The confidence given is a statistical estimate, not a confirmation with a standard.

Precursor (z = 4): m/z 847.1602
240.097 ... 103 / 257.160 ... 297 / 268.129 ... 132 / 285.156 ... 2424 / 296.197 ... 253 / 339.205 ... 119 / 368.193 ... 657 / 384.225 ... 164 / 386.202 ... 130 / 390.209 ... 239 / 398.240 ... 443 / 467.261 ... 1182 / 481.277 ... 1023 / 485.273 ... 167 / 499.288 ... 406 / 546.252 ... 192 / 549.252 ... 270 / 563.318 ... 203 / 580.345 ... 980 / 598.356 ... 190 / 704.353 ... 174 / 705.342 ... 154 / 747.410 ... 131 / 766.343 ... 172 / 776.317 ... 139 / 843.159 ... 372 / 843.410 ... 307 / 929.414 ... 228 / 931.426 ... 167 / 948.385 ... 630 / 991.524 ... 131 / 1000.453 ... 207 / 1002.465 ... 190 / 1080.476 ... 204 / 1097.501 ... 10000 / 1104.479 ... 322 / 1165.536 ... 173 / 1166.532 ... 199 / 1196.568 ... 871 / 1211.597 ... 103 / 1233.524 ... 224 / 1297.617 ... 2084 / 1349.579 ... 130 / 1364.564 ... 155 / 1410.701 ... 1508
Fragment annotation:
y8: 948.385
y10: 1104.479
y11: 1233.524
b10-NH3+i: 1166.532
y4: 546.252
b9-NH3: 1002.465
b6-H2O: 704.353
b10-NH3: 1165.536
b8-NH3: 931.426
y12: 1364.564
b2-NH3: 240.097
Candidate: QQTLNHPEAYKIIEKDIMEGVTADDHMMK (tentative)
Apparently also in the isolation window: NAVITVPAYFNDSQR, charge 2, m/z 847.93; its peaks: b3 285.156, y3 390.209, b4 398.240, b5 499.288, b6 598.356, y6 766.343, y7 929.414, y8 1000.453, y9 1097.501, y10 1196.568, y11 1297.617, y12 1410.701

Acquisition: Species of origin: Mus musculus. The sample: material: nuclear extract; extract: GFP-trap immunoprecipitate. Peptides were produced with trypsin as the protease. Acquisition details: instrument Q Exactive HF-X, fragmentation HCD.